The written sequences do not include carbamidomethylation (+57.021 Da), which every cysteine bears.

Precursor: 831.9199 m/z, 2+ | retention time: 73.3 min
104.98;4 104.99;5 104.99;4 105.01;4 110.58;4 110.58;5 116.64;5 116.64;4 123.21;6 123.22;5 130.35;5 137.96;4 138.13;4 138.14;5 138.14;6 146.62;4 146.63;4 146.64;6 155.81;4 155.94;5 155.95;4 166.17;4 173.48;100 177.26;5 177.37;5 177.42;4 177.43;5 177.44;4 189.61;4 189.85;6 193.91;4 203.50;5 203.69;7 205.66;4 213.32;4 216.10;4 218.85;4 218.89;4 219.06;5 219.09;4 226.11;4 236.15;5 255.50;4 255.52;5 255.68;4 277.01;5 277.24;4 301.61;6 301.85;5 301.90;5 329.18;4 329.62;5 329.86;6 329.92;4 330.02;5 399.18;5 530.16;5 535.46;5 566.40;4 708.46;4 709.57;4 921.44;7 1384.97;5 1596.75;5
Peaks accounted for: y9 = 921.44, b2 +TN = 216.10, b3 +L = 329.18, b4-NH3 = 399.18
Interpretation: TNLSVNLACCLAAAGK 60%
Precursor neutral mass: 1661.825 Da

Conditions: The sample analysed here came from Nitratidesulfovibrio vulgaris str. Hildenborough. The sample: strain: Hildenborough DSM 644; material: whole cell pellet; treatment: no sulfamethoxazole; dose: 0 µM; medium: hydrogen, acetate, sulfate; time: day 31, late stationary phase; extract: tryptic digest of crude extract. Digestion protease: trypsin. The measurements used Orbitrap Fusion as the mass spectrometer and HCD for fragmentation.